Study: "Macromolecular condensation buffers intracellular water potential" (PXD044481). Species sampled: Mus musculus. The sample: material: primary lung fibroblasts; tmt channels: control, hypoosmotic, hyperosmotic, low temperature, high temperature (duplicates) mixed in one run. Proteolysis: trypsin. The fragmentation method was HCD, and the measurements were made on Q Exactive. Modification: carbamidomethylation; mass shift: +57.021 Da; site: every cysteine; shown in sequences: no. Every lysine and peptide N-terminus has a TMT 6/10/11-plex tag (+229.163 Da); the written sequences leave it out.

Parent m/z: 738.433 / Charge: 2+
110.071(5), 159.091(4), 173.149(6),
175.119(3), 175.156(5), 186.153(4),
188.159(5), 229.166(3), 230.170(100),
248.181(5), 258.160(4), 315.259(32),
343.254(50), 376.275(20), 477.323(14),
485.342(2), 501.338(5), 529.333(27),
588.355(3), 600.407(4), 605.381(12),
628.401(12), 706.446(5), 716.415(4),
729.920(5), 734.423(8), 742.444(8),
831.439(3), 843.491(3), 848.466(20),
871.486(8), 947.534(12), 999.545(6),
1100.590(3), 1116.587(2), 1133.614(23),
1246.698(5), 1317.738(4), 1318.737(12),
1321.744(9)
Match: IWVNEQTK, probability 0.99
Chemical formula: C62[13C]8H112N14[15N]2O18
Monoisotopic mass: 1474.8550 Da
Explained intensity: 84%
Backbone bonds with an ion: 7 of 7
Observed mass: 1474.851 Da
Order not fixed by the main ion series: none
Identified fragments: 376.275 y1; 477.323 y2; 605.381 y3; 734.423 y4; 848.466 y5; 947.534 y6; 1133.614 y7; 343.254 b1; 529.333 b2; 628.401 b3; 742.444 b4; 871.486 b5; 999.545 b6; 1100.590 b7; 588.355 y3-NH3; 716.415 y4-H2O; 831.439 y5-NH3; 1116.587 y7-NH3; 315.259 a1; 501.338 a2; 600.407 a3; 843.491 a5; 729.920 p-NH3(2+); 159.091 immonium W; 230.170 tag ion